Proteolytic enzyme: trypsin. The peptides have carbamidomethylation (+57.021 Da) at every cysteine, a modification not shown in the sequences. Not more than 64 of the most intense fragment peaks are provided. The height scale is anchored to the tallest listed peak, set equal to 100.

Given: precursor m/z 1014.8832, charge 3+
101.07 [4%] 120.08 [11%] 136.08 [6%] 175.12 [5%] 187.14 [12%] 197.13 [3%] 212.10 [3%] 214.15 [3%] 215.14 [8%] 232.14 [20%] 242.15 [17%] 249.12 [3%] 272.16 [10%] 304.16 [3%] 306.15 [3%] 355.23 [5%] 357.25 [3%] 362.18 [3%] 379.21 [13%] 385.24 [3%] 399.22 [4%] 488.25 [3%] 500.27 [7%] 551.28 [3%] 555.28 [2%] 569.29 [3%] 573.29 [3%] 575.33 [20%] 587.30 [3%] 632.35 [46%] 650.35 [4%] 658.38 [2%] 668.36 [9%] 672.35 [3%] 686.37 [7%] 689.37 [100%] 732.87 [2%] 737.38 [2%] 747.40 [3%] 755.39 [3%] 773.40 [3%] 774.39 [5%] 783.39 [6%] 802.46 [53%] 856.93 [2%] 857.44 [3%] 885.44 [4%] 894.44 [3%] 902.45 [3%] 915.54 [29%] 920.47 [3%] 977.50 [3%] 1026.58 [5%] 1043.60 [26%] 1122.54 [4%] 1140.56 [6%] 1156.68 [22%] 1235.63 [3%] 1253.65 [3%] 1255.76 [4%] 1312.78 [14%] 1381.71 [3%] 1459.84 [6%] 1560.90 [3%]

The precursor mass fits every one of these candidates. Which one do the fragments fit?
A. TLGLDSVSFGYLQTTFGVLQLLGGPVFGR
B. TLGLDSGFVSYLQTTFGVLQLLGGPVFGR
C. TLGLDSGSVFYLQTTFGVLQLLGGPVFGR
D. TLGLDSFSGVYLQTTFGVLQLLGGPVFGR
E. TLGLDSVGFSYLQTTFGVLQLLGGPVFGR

Candidate A, TLGLDSVSFGYLQTTFGVLQLLGGPVFGR. Ion matches (b and y): 26 for A, 23 for B, 23 for C, 23 for D and 24 for E.

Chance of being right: 0.99
Fragment annotation: y1 +R 175.12, y2 +G 232.14, y3 +F 379.21, y5 +PV 575.33, y6 +G 632.35, y7 +G 689.37, y8 +L 802.46, y9 +L 915.54, y10 +Q 1043.60, y11 +L 1156.68, y12 +V 1255.76, y13 +G 1312.78, y14 +F 1459.84, y15 +T 1560.90, b2 +TL 215.14, b3 +G 272.16, b4 +L 385.24, b5 +D 500.27, b6 +S 587.30, b7 +V 686.37, b8 +S 773.40, b9 +F 920.47, b10 +G 977.50, b11 +Y 1140.56, b12 +L 1253.65, b13 +Q 1381.71, y3-NH3 362.18, y7-NH3 672.35, y10-NH3 1026.58, b2-H2O 197.13, b6-H2O 569.29, b7-H2O 668.36, b8-H2O 755.39, b9-H2O 902.45, b11-H2O 1122.54, b12-H2O 1235.63, a2 187.14, a4 357.25, GGP internal 212.10, LQ-CO internal 214.15, LQ internal 242.15, TF internal 249.12, FGV internal 304.16, TFG internal 306.15, LQL internal 355.23, LGLD internal 399.22, imm. Q 101.07, imm. F 120.08, imm. Y 136.08